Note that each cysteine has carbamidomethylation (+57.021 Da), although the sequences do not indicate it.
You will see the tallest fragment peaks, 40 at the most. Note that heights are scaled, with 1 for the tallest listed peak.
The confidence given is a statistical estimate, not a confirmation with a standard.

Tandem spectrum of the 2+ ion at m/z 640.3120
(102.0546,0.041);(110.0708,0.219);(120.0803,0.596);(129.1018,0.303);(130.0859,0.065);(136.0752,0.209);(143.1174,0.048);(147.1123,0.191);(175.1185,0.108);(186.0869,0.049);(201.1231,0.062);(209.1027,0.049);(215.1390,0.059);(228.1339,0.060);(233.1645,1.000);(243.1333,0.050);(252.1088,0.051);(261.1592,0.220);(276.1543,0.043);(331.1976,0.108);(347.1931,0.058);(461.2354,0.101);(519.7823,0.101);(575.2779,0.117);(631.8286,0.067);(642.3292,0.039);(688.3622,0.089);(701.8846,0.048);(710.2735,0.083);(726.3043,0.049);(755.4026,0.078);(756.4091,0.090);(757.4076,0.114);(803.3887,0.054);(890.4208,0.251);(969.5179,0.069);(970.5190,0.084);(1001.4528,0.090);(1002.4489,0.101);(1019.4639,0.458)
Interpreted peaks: y1+ +K 147.1123, y2+ +E 276.1543, y3+ +A 347.1931, y4+ +N 461.2354, y5+ +N 575.2779, y6+ +L 688.3622, y7+ +D 803.3887, y8+ +S 890.4208, y9+ +E 1019.4639, b2+ +FI 261.1592, y1-H2O+ 129.1018, y1-NH3+ 130.0859, y9-H2O+ 1001.4528, a2+ 233.1645, NA internal 186.0869, IE-CO internal 215.1390, LN internal 228.1339, IE internal 243.1333, imm. E 102.0546, imm. F 120.0803, y9-H2O+ 13C 1002.4489
Call: FIESDLNNAEK (firm, 99%)
Mods: none | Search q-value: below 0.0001 | Measured neutral mass: 1278.609 Da

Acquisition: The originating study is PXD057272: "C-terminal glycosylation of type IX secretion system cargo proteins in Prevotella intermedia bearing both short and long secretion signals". Sample species: Prevotella intermedia ATCC 25611 = DSM 20706. Recorded for this sample: strain: ATCC 25611; medium: brain-heart infusion and tryptic soy broth with hemin, vitamin K and cysteine; time: 24 h growth. Enzyme: trypsin. The measurements were made on Orbitrap Fusion Lumos.